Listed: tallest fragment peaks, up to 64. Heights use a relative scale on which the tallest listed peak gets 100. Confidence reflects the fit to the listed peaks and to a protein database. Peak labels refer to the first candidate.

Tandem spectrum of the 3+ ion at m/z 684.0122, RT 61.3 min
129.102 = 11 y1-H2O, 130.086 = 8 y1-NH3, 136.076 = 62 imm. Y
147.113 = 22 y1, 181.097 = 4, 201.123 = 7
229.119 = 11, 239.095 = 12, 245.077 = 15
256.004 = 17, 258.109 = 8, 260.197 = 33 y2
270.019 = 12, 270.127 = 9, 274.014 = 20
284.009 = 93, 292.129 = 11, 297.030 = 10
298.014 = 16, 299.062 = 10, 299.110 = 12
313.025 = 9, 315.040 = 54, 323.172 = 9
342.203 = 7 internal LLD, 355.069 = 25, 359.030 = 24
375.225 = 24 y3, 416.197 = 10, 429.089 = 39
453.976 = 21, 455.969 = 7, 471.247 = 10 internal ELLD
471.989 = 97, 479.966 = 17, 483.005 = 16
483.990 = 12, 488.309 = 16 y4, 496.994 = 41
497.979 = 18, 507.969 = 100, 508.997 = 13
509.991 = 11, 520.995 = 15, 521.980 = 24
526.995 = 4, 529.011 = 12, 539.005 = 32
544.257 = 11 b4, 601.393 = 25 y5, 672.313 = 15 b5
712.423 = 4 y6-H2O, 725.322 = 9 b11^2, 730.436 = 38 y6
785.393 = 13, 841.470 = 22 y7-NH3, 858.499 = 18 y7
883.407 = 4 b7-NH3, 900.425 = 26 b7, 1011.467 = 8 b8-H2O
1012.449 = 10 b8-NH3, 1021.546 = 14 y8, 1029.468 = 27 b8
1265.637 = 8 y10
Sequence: RMQQQLDEYQELLDIK (very strong, 99%)
Modified residues: none
Molecular formula: C88H144N24O30S
Calculated mass: 2049.0201 Da

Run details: The sample material stems from Homo sapiens. The peptide ions were fragmented by HCD.